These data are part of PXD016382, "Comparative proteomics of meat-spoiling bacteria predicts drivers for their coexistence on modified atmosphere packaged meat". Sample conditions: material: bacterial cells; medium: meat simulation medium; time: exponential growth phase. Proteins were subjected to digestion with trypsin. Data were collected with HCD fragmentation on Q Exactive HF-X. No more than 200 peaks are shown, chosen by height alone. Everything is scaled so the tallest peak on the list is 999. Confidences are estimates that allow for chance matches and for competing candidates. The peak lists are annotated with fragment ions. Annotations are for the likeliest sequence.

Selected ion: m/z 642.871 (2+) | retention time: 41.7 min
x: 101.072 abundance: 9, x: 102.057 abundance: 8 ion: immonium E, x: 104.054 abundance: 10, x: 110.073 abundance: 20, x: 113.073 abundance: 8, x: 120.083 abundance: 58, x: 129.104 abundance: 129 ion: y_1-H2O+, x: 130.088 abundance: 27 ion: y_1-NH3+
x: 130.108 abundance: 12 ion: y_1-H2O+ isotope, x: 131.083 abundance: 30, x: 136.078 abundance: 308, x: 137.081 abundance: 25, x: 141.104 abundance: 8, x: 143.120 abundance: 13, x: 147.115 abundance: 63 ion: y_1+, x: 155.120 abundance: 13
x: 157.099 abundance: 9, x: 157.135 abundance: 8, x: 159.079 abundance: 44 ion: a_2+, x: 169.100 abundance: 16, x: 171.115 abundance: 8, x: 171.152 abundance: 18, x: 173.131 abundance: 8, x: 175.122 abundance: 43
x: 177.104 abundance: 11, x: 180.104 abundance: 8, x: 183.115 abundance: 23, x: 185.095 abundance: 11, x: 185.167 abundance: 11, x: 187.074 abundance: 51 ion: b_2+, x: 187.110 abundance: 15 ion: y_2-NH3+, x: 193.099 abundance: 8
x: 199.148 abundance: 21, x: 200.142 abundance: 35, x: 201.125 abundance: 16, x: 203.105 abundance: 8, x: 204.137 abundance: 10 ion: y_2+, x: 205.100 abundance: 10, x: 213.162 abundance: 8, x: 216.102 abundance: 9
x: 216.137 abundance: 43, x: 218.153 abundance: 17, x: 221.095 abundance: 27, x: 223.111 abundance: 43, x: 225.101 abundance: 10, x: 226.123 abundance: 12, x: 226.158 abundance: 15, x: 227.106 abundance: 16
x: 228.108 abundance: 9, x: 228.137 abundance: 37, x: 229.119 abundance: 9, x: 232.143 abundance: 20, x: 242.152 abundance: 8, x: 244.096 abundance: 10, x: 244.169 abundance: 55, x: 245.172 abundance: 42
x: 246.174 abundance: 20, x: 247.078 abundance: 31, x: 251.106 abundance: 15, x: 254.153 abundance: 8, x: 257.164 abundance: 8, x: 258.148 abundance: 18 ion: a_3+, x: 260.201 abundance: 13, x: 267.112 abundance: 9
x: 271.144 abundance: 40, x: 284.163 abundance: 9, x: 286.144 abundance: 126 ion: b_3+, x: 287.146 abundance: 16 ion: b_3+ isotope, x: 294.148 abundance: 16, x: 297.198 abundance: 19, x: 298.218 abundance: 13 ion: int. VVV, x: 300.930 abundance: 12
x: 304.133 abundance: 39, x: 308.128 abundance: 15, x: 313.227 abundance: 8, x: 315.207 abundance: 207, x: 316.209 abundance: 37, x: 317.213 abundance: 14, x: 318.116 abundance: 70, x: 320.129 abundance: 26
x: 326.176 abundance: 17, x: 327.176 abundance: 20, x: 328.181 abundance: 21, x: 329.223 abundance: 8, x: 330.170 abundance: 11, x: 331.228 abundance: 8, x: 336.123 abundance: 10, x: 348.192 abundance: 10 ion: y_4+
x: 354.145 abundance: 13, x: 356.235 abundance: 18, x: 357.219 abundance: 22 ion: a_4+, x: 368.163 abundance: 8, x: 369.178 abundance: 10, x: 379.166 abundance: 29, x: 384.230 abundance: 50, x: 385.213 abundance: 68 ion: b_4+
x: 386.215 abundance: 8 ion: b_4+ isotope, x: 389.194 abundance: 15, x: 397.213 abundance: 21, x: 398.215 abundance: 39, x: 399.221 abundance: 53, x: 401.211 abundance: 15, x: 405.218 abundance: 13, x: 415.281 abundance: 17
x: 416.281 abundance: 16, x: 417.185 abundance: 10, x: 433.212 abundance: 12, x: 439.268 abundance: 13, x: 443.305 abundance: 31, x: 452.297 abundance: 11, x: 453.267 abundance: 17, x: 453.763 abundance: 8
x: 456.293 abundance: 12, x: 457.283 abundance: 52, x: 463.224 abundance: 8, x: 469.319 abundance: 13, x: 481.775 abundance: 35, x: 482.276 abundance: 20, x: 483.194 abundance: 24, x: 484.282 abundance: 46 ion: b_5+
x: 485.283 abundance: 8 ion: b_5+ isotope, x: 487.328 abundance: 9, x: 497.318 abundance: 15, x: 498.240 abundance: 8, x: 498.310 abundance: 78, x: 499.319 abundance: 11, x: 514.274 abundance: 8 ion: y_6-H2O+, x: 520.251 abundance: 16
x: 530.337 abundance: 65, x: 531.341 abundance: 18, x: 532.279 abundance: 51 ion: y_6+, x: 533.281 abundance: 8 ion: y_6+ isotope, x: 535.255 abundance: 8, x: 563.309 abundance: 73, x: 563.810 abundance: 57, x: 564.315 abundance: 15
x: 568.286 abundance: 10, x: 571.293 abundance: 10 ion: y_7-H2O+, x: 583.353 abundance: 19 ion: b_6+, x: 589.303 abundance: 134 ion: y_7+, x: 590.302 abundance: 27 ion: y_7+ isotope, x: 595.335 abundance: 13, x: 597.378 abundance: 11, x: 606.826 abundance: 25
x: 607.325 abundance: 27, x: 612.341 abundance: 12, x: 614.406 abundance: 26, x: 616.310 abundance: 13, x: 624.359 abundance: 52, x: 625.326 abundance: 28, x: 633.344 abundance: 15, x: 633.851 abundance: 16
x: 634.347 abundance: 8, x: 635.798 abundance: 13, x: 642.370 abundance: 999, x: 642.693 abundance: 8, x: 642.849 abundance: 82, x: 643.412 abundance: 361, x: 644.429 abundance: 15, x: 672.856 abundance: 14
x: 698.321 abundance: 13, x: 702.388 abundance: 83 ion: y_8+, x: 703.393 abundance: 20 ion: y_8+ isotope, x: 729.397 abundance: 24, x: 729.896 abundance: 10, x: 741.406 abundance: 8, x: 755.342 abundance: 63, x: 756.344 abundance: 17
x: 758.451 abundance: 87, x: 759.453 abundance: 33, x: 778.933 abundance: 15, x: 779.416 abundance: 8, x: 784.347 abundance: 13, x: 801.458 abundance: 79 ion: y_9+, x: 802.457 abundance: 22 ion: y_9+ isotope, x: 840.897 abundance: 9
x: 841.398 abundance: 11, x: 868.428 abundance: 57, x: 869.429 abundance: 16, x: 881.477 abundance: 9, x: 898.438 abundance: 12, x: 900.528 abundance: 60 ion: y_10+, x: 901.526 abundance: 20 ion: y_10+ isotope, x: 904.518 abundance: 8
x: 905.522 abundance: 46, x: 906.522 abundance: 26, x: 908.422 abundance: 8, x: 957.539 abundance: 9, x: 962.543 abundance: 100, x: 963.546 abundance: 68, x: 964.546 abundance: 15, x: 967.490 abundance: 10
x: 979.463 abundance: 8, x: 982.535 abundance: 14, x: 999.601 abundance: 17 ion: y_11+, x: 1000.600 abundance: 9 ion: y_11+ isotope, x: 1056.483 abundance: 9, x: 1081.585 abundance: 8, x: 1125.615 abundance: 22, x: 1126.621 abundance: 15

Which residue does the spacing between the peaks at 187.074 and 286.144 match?
The gap comes to 99.070. The residue that fits is valine (V), residue mass 99.068.

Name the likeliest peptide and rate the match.
GEVVVVIGPSGSGK, probability 0.99
Further peaks fit a co-eluting peptide: MDAVLGYSTDGR (2+, m/z 642.81): y_1+ 175.122, y_2+ 232.143, b_2+ 247.078, b_3+ 318.116, b_4+ 417.185, y_5+ 535.255, y_6+ 698.321, y_7+ 755.342, y_8+ 868.428